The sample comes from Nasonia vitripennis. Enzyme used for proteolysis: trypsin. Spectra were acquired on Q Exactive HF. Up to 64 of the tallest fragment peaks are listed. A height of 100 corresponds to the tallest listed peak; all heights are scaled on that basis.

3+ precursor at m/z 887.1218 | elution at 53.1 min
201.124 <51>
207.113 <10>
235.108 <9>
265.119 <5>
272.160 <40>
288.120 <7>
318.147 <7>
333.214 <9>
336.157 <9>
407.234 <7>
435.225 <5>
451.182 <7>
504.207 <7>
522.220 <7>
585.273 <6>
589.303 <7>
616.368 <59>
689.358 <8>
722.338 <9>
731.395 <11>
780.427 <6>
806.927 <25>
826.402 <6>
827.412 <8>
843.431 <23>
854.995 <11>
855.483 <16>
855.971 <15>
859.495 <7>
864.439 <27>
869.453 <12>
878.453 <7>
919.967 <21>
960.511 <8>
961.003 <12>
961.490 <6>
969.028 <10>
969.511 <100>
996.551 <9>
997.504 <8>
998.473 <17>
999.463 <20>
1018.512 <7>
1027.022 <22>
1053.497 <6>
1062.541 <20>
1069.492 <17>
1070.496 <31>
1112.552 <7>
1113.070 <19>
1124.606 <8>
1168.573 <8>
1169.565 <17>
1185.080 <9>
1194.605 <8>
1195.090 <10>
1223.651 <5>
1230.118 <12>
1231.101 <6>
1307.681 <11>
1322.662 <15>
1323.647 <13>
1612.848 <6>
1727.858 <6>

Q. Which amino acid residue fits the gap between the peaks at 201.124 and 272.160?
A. The separation is 71.036, consistent with alanine (A) at residue mass 71.037.

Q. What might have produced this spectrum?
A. TVAYTADPIN[Deamidated]GFNAVQHKDPSVSVK
Assignment confidence: 0.99

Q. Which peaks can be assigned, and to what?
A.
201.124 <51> b2
207.113 <10> internal-AY-28
235.108 <9> internal-AY
265.119 <5> internal-YT
272.160 <40> b3
288.120 <7> internal-TAD
318.147 <7> internal-AYT-18
333.214 <9> y3
336.157 <9> internal-AYT
407.234 <7> ?
435.225 <5> b4
451.182 <7> internal-YTAD
504.207 <7> ?
522.220 <7> ?
585.273 <6> ?
589.303 <7> b6-18
616.368 <59> y6
689.358 <8> ?
722.338 <9> b7
731.395 <11> y7
780.427 <6> ?
806.927 <25> y15^2
826.402 <6> ?
827.412 <8> ?
843.431 <23> ?
854.995 <11> ?
855.483 <16> ?
855.971 <15> ?
859.495 <7> y8
864.439 <27> y16^2
869.453 <12> ?
878.453 <7> ?
919.967 <21> ?
960.511 <8> y18-18^2
961.003 <12> y18-17^2
961.490 <6> ?
969.028 <10> ?
969.511 <100> y18^2
996.551 <9> y9
997.504 <8> ?
998.473 <17> ?
999.463 <20> ?
1018.512 <7> y19-17^2
1027.022 <22> y19^2
1053.497 <6> ?
1062.541 <20> y20^2
1069.492 <17> ?
1070.496 <31> ?
1112.552 <7> ?
1113.070 <19> y21^2
1124.606 <8> y10
1168.573 <8> ?
1169.565 <17> ?
1185.080 <9> ?
1194.605 <8> y22^2
1195.090 <10> ?
1223.651 <5> ?
1230.118 <12> y23^2
1231.101 <6> ?
1307.681 <11> ?
1322.662 <15> ?
1323.647 <13> ?
1612.848 <6> y15
1727.858 <6> y16

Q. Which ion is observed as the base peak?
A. m/z 969.511 is y18^2: the last 18 residues (PINGFNAVQHKDPSVSVK), charge 2+.